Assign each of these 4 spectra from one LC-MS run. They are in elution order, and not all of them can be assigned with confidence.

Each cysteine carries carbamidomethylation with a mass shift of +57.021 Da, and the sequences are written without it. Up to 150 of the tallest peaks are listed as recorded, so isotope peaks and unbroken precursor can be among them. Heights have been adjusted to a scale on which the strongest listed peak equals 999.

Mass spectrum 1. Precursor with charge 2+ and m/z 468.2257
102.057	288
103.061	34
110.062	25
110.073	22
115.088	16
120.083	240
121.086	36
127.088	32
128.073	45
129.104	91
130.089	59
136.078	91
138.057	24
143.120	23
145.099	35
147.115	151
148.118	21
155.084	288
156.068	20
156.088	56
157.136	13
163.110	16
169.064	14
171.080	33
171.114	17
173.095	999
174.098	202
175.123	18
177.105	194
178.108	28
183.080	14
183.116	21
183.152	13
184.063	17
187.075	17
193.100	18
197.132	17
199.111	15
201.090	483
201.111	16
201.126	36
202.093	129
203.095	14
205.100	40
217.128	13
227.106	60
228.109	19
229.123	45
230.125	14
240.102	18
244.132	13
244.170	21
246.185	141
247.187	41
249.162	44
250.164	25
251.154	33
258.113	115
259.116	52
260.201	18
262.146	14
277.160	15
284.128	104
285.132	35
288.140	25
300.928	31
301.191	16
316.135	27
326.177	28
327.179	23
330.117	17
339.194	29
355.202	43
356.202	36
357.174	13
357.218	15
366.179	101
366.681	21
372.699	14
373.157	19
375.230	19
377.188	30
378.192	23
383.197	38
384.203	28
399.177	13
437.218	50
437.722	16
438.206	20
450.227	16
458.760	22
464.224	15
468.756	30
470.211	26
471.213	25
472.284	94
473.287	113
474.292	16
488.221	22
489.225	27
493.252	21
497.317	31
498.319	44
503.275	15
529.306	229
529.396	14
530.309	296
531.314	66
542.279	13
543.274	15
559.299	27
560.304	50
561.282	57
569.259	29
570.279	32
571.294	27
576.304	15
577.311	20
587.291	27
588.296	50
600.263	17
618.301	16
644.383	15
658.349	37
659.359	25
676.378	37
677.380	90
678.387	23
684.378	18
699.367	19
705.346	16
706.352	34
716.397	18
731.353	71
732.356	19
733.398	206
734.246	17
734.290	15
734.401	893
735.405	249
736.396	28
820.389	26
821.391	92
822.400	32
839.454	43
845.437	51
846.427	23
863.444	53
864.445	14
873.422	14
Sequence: no confident match
Observed mass: 934.437 Da

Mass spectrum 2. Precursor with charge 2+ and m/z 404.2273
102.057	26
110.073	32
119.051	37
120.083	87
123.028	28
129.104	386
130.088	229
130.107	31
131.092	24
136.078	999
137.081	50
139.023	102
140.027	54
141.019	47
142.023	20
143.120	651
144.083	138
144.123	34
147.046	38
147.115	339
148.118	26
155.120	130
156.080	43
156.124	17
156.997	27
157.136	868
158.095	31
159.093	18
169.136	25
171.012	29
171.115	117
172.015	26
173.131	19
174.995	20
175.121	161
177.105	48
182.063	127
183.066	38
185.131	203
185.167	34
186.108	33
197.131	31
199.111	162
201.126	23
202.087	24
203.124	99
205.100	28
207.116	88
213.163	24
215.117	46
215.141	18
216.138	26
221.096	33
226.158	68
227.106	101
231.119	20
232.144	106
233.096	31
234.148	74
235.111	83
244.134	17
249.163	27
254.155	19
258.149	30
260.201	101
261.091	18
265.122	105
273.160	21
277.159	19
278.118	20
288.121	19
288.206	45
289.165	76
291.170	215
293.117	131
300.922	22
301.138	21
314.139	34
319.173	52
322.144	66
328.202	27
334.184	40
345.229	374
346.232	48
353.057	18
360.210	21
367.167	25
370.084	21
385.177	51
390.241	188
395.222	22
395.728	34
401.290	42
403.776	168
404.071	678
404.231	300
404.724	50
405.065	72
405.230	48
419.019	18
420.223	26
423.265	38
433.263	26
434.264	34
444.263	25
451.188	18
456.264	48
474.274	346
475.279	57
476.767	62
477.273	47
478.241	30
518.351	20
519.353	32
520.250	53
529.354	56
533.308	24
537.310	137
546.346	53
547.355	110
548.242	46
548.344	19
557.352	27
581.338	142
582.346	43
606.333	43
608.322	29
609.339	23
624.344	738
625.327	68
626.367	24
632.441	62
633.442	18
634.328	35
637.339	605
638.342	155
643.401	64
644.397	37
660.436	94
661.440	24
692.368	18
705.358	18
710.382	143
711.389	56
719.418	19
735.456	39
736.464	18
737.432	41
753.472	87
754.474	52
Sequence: GLYEIGR
Confidence in the match: 0.85
Alternatives: anything else (confidence 0.15)
Share of listed intensity explained: 29%
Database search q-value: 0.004
Species: Brochothrix thermosphacta
Observed mass: 806.440 Da
What each peak is:
102.057 E immonium
136.078 Y immonium
137.081 Y immonium M+1
143.120 a2
144.123 a2 M+1
158.095 y1-NH3
171.115 b2
175.121 y1
215.117 y2-NH3
232.144 y2
319.173 y5++
328.202 y3-NH3
334.184 b3
345.229 y3
346.232 y3 M+1
395.222 precursor-H2O++
456.264 y4-H2O
474.274 y4
475.279 y4 M+1
637.339 y5
638.342 y5 M+1

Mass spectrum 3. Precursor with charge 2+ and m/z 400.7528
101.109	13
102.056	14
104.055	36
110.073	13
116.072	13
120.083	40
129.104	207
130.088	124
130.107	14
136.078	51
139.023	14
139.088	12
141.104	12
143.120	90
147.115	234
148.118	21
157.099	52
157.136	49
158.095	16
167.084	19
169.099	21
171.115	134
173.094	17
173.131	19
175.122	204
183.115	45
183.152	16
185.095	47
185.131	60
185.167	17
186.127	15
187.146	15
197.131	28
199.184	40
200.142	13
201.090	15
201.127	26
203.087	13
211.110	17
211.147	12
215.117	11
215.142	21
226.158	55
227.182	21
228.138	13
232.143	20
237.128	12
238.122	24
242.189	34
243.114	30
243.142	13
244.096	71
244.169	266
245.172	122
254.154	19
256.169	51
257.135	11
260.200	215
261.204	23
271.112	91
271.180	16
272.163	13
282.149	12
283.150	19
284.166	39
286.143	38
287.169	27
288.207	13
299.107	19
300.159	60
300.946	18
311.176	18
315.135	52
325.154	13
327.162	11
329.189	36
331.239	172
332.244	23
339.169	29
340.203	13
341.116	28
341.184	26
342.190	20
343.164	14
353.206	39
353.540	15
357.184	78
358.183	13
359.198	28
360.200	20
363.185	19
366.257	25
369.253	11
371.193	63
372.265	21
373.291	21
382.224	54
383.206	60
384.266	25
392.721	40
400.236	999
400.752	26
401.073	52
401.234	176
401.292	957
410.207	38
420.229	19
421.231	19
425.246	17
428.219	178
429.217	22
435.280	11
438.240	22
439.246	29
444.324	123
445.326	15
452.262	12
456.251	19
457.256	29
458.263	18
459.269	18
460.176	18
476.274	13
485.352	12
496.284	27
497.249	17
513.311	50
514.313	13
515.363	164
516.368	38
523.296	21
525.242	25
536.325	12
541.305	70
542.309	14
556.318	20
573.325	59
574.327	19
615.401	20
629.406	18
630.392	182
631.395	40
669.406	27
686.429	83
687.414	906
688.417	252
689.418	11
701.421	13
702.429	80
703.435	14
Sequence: GLDIAAIK
Confidence in the match: 0.65
Alternatives: anything else (confidence 0.35)
Observed mass: 799.491 Da
What each peak is:
101.109 K immonium
129.104 y1-H2O
130.088 y1-NH3
130.107 y1-H2O M+1
143.120 a2
147.115 y1
148.118 y1 M+1
171.115 b2
242.189 y2-H2O
256.169 int. IAA
260.200 y2
261.204 y2 M+1
286.143 b3
300.159 int. DIA
331.239 y3
332.244 y3 M+1
369.253 int. IAAI
384.266 y4-H2O
400.752 precursor++
452.262 b5-H2O
513.311 a6
514.313 a6 M+1
515.363 y5
516.368 y5 M+1
523.296 b6-H2O
541.305 b6
542.309 b6 M+1
630.392 y6
631.395 y6 M+1

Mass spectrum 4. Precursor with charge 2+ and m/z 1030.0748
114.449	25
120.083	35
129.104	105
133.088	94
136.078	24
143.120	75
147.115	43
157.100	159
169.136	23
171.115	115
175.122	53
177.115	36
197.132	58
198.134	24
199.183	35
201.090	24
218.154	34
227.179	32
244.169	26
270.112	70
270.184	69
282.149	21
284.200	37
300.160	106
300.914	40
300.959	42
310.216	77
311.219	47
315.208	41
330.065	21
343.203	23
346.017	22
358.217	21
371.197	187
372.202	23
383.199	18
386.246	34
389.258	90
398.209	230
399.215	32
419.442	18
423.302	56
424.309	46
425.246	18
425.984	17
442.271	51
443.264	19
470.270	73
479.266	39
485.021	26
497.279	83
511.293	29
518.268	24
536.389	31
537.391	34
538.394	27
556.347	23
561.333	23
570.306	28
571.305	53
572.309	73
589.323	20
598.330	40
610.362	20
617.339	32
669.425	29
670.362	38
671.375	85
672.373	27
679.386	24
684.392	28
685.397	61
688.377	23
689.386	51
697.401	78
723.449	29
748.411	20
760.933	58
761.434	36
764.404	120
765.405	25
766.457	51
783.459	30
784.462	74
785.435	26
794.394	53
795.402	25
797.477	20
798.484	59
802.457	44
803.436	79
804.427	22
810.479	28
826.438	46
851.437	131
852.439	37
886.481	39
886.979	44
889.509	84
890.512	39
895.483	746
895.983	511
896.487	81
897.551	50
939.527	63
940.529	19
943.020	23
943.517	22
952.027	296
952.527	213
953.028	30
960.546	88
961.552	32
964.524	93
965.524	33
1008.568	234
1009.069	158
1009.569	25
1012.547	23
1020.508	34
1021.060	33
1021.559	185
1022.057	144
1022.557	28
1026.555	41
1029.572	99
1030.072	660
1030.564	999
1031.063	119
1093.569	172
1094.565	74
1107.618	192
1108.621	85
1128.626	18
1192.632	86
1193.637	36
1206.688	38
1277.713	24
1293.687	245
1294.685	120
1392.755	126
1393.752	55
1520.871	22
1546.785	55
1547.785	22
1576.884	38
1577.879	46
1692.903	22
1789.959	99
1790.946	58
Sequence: unidentified
Observed mass: 2058.135 Da

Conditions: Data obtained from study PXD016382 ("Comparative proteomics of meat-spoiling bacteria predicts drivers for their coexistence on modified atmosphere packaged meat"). Sample details: material: bacterial cells; medium: meat simulation medium; time: exponential growth phase. The digesting enzyme was trypsin. Mass spectrometer: Q Exactive HF-X. Fragmentation method: HCD.